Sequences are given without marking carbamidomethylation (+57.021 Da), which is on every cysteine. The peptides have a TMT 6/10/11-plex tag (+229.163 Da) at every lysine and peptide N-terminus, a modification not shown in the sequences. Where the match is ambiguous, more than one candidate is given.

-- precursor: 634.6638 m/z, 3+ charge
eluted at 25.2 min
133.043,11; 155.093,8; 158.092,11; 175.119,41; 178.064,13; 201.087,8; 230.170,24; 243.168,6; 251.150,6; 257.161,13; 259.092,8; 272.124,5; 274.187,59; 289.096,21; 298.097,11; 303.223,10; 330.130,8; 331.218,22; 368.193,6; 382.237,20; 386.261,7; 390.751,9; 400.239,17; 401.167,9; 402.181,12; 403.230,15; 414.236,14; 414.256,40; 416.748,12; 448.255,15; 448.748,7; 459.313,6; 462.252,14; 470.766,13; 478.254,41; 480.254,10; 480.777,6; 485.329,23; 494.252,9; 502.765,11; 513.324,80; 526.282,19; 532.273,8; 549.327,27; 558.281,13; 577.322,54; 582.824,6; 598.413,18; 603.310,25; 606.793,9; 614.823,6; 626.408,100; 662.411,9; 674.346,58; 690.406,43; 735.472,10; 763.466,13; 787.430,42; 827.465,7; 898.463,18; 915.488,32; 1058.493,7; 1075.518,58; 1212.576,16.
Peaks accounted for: 626.41 (b4-CH4SO+), 513.32 (b3-CH4SO+), 274.19 (y2+), 1075.52 (y9+), 674.35 (y6+), 577.32 (b3+), 690.41 (b4+), 787.43 (y7+), 175.12 (y1+), 478.25 (b2+), 414.26 (b2-CH4SO+), 915.49 (y8+), 549.33 (a3+), 603.31 (y5+), 230.17 (tag ion), 331.22 (b1+), 289.10 (internal-CQ), 898.46 (y8-NH3+), 1212.58 (y10+), 403.23 (y3+), 414.24 (b5++), 257.16 (y2-NH3+), 763.47 (b5-CH4SO+), 558.28 (b7++), 402.18 (internal-CQL), 158.09 (y1-NH3+), 298.10 (internal-HC), 133.04 (immonium C(cam)), 303.22 (a1+), 494.25 (b6++), 401.17 (internal-AAEE), 662.41 (a4+), 606.79 (y10++), 330.13 (internal-AEE), 532.27 (y4+), 259.09 (internal-EE), 201.09 (internal-AE), 1058.49 (y9-NH3+), 827.47 (b5+), 614.82 (b8++), 251.15 (internal-LH), 272.12 (internal-AAE)
Hits:
#1 TM[Oxidation]VLHCQLAAEEVR (0.99)
Elemental formula: C77[13C]4H137N22[15N]O25S2
Calculated monoisotopic mass: 1900.9702 Da
Error: -0.3 ppm
Bond coverage: 13 of 13
Observed mass: 1900.970 Da

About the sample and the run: The sample under study is from Rattus norvegicus. Conditions of this sample: material: whole brain. Cleaved with trypsin. Acquisition: HCD on Orbitrap Fusion.